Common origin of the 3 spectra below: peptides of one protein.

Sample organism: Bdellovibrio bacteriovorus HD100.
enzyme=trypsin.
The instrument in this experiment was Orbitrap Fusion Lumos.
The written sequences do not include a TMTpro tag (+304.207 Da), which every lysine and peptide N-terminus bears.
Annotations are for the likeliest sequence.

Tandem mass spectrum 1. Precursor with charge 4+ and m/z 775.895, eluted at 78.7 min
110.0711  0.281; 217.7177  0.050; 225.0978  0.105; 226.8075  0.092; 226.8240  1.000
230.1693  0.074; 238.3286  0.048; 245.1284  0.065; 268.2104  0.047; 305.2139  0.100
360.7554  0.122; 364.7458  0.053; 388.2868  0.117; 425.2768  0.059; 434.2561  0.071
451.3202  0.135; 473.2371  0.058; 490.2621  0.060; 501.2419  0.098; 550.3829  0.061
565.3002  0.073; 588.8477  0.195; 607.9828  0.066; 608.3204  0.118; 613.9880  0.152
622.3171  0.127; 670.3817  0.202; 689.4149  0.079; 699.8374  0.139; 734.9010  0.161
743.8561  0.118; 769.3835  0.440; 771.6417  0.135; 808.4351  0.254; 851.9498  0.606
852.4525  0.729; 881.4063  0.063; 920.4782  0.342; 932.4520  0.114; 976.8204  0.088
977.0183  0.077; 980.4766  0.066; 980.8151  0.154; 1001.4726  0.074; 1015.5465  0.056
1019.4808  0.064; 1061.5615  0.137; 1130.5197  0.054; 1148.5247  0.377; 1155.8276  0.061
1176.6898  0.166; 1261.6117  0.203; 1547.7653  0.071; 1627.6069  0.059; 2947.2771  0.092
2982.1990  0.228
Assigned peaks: 110.0711 H immonium | 225.0978 int. HS | 305.2139 whole tag | 360.7554 y3²⁺ | 425.2768 y4²⁺ | 434.2561 b1 | 451.3202 y1 | 565.3002 b2 | 588.8477 y7²⁺ | 613.9880 y12³⁺ | 622.3171 b3 | 670.3817 y8²⁺ | 699.8374 b9²⁺ | 734.9010 y9²⁺ | 769.3835 b4 | 771.6417 prec-NH3⁴⁺ | 808.4351 y10²⁺ | 851.9498 y11²⁺ | 852.4525 y11²⁺ M+1 | 881.4063 b12²⁺ | 920.4782 y12²⁺ | 932.4520 b5 | 977.0183 y13²⁺ | 1001.4726 b6-H2O | 1019.4808 b6 | 1130.5197 b7-H2O | 1148.5247 b7 | 1176.6898 y7 | 1261.6117 b8
Best match: EMGFYSEIHSFEYPTEEIRK (confidence 0.99)

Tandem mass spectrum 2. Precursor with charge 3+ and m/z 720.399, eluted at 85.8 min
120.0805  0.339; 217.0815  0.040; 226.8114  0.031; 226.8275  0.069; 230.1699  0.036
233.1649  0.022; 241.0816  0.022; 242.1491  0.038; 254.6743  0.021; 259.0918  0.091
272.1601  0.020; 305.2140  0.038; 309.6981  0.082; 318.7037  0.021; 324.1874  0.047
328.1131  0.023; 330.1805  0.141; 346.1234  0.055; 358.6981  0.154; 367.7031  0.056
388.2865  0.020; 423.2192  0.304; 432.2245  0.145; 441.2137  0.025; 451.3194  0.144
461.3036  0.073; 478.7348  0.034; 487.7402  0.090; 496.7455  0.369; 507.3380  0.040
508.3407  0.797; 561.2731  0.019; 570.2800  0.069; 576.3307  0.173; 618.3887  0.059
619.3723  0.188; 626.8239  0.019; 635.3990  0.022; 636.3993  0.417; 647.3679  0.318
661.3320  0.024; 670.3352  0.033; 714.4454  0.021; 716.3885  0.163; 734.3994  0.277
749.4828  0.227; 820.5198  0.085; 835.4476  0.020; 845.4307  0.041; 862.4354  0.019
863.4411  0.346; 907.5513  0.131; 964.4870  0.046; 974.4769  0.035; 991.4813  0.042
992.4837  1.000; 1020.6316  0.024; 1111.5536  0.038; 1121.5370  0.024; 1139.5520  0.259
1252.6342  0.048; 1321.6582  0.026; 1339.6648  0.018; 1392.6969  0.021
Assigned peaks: 120.0805 F immonium | 217.0815 int. SE | 241.0816 int. EE-H2O | 242.1491 int. LQ | 254.6743 y2²⁺ | 259.0918 int. EE | 272.1601 int. LSA | 305.2140 whole tag | 318.7037 y3²⁺ | 328.1131 int. SEE-H2O | 346.1234 int. SEE | 451.3194 y1 | 461.3036 b2 | 508.3407 y2 | 576.3307 b3 | 618.3887 y3-H2O | 619.3723 y3-NH3 | 636.3993 y3 | 647.3679 b4 | 716.3885 b5-H2O | 734.3994 b5 | 749.4828 y4 | 820.5198 y5 | 835.4476 a6 | 845.4307 b6-H2O | 863.4411 b6 | 907.5513 y6 | 964.4870 a7 | 974.4769 b7-H2O | 992.4837 b7 | 1020.6316 y7 | 1111.5536 a8 | 1121.5370 b8-H2O | 1139.5520 b8 | 1252.6342 b9 | 1321.6582 b10-H2O | 1339.6648 b10 | 1392.6969 b11-H2O
Best match: GVDASEEFLSALQGK (confidence 0.99)

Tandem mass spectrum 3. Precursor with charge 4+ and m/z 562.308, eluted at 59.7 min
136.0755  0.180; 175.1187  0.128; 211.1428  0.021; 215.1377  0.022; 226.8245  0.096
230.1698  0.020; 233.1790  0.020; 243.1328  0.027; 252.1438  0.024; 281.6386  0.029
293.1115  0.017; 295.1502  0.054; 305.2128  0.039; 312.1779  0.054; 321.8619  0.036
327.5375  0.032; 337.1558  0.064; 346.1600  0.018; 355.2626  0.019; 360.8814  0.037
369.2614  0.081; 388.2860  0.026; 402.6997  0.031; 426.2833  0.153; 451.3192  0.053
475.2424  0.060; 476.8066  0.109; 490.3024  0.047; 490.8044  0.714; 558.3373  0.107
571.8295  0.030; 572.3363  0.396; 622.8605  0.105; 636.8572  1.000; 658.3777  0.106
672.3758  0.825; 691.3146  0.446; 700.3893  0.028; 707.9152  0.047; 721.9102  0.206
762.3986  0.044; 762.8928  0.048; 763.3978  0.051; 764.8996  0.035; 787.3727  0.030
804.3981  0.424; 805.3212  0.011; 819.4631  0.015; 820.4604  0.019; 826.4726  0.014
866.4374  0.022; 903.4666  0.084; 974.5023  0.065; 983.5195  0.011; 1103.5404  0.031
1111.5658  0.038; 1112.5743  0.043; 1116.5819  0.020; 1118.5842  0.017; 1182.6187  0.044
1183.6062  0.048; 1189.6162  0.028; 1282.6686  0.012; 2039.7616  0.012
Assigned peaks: 136.0755 Y immonium | 175.1187 y1 | 215.1377 int. LE-CO | 243.1328 int. LE | 281.6386 y4²⁺ | 293.1115 int. EY | 295.1502 y2-NH3 | 305.2128 whole tag | 312.1779 y2 | 337.1558 y5-H2O²⁺ | 346.1600 y5²⁺ | 369.2614 b1²⁺ | 402.6997 y6²⁺ | 426.2833 b2²⁺ | 475.2424 y3 | 490.8044 b3²⁺ | 572.3363 b4²⁺ | 636.8572 b5²⁺ | 672.3758 b6²⁺ | 691.3146 y5 | 721.9102 b7²⁺ | 787.3727 y6-NH3 | 804.3981 y6 | 903.4666 y7 | 974.5023 y8 | 1103.5404 y9
Best match: KNEYEAVLESYHR (confidence 0.99)

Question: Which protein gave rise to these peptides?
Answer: GMP synthase [glutamine-hydrolyzing] (guaA, Q6MLD2).

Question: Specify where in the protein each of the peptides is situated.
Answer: EMGFYSEIHSFEYPTEEIRK (23-42), KNEYEAVLESYHR (250-262), GVDASEEFLSALQGK (269-283).

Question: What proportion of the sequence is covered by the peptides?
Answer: The sequence coverage is 48 of 506 residues, equal to 9%.